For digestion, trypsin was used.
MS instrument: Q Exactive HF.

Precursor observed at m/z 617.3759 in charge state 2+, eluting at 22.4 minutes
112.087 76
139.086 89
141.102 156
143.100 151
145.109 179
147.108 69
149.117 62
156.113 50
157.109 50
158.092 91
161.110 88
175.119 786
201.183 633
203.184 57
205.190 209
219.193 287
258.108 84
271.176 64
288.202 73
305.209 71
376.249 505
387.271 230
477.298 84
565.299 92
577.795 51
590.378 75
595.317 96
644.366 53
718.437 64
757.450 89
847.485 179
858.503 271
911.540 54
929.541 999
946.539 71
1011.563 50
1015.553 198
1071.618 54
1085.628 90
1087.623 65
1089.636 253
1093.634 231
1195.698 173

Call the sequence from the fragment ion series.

The neutral mass of the precursor (m/z 617.3759, 2+) is 1232.737 Da.

Start at 19.018 (water plus a proton) and follow the y series from the C-terminus:
y1 175.119: +156.101 = R
y2 288.202: +113.083 = L/I
y3 387.271: +99.069 = V
y5 644.366: +257.095 = tentatively E + Q, order unknown
y6 757.450: +113.084 = L/I
y7 858.503: +101.053 = T
Step from the final y ion to the whole peptide (MH+): 375.24 = A with the terminal +304.21

Take a proton (1.007) as the start and read the b series from the N-terminus:
b1 376.249: +375.242 = A with the terminal +304.21
b2 477.298: +101.049 = T
b3 590.378: +113.080 = L/I
b4 718.437: +128.059 = Q
b5 847.485: +129.048 = E
b6 946.539: +99.054 = V
Gap between the last b ion and the whole peptide (MH+, less water): 269.19 = tentatively L/I + R, order unknown

[iTRAQ8plex]-ATIQEVLR is the matched peptide, and its calculated mass is 1232.740 Da. Telling L from I takes more than these masses.

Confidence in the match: 0.99
Fragment assignments: imm(R-17) = 112.087 | y1-18 = 157.109 | y1-17 = 158.092 | y1 = 175.119 | internal QE = 258.108 | y2-17 = 271.176 | y2 = 288.202 | cleaved tag = 305.209 | b1 = 376.249 | y3 = 387.271 | b2 = 477.298 | b3 = 590.378 | y5 = 644.366 | b4 = 718.437 | y6 = 757.450 | b5 = 847.485 | y7 = 858.503 | b6 = 946.539